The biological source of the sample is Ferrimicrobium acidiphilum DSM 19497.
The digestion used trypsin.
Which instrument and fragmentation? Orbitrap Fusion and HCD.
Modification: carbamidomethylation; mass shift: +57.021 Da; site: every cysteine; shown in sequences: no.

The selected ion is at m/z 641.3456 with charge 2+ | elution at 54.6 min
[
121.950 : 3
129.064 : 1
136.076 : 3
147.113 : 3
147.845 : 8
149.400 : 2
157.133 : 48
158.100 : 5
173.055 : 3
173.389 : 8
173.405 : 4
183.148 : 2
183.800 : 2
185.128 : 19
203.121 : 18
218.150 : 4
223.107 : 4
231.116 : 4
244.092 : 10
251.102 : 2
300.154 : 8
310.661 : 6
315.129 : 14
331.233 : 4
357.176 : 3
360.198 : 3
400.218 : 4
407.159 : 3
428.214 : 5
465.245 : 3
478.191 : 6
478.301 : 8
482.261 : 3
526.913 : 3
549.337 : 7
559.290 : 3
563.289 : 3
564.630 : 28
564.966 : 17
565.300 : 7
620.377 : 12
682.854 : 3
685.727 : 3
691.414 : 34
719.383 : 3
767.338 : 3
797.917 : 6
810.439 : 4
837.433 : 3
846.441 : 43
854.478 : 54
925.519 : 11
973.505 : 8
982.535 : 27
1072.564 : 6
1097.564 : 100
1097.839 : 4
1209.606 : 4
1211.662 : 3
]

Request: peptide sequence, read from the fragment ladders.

Precursor record: m/z 641.3456 | charge 2+ | neutral mass 1280.677 Da.

Stepping through the y ions from the C-terminus, beginning from water plus a proton (19.018):
y1 147.113: +128.095 = K
y2 218.150: +71.037 = A
y3 331.233: +113.083 = L/I
y4 478.301: +147.068 = F
y5 549.337: +71.036 = A
y6 620.377: +71.040 = A
y7 691.414: +71.037 = A
y8 854.478: +163.064 = Y
y9 925.519: +71.041 = A
y10 982.535: +57.016 = G
y11 1097.564: +115.029 = D
MH+ exceeds the last y ion by 184.12, corresponding to perhaps A + L/I (order unknown)

b ions read from the N-terminal end; the starting point is a proton (1.007):
b2 185.128: +184.121 = perhaps A + L/I (order unknown)
b3 300.154: +115.026 = D
b4 357.176: +57.022 = G
b5 428.214: +71.038 = A

What the steps support is [184.121]DGAYAAAFLAK; they leave the rest open. Mass does not tell L from I, so L stands for either.

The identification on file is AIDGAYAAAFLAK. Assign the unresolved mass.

AI accounts for the 184.121 gap (calc. 184.121).
The whole peptide comes to 1280.676 Da, against 1280.677 measured.

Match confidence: confident
Peaks accounted for:
- y11, 1097.564
- y8, 854.478
- a2, 157.133
- y7, 691.414
- y10, 982.535
- b2, 185.128
- y6, 620.377
- y9, 925.519
- internal DGA, 244.092
- b3, 300.154
- y4, 478.301
- y5, 549.337
- b5, 428.214
- y3, 331.233
- a5, 400.218
- y2, 218.150
- internal DGAY, 407.159
- y1, 147.113
- immonium Y, 136.076
- internal DG, 173.055
- b4, 357.176
- internal GA, 129.064